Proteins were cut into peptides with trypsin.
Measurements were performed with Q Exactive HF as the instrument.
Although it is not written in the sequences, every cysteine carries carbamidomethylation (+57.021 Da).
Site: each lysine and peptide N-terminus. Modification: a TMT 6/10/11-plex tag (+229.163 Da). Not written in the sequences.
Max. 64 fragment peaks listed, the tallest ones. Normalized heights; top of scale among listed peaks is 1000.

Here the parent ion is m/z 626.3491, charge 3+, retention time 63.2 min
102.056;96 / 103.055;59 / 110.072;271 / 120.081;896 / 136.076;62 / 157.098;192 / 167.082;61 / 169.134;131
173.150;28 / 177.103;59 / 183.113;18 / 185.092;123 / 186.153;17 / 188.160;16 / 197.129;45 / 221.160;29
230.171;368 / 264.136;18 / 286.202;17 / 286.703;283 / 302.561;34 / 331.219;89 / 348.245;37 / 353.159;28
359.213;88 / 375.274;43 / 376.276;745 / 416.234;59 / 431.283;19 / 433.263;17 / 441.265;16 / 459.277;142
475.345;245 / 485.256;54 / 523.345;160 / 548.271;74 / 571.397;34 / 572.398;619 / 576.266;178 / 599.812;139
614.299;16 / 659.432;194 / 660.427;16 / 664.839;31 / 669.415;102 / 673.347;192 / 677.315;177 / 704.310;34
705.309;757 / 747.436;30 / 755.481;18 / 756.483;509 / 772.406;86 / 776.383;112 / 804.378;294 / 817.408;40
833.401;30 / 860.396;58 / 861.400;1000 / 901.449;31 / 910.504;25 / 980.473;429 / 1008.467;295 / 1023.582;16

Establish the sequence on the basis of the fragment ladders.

Since the precursor at m/z 626.3491 has charge 3+, its neutral mass is 1876.025 Da.

The y series goes from the C-terminus, and its starting value is water plus a proton (19.018):
y1 376.276: +357.258 = K(+229.16)
y2 475.345: +99.069 = V
y3 572.398: +97.053 = P
y4 659.432: +87.034 = S
y5 756.483: +97.051 = P
MH+ exceeds the last y ion by 1120.55, corresponding to an unresolved gap

b series read N-terminus first; origin at a proton (1.007):
b1 359.213: +358.206 = E with the terminal +229.16
b2 416.234: +57.021 = G
b3 576.266: +160.032 = C(+57.02)
b4 705.309: +129.043 = E
b5 804.378: +99.069 = V
b6 861.400: +57.022 = G
b7 1008.467: +147.067 = F

b 1008.467 plus y 756.483 differs from the neutral mass plus two protons by 113.09 = L/I

Sequence matched: EGCEVGFIPSPVK (theoretical mass 1876.017 Da). The mass differences alone cannot distinguish L from I.

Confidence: 0.99
Peak labels: y1 376.276; y2 475.345; y3 572.398; y3++ 286.703; y4 659.432; y5 756.483; b1 359.213; b2 416.234; b3 576.266; b4 705.309; b5 804.378; b6 861.400; b7 1008.467; a1 331.219; a3 548.271; a4 677.315; a5 776.383; a6 833.401; a7 980.473; int VG 157.098; int PS-H2O 167.082; int PV-CO 169.134; int PS 185.092; int PV 197.129; immonium E 102.056; immonium F 120.081; intact tag 230.171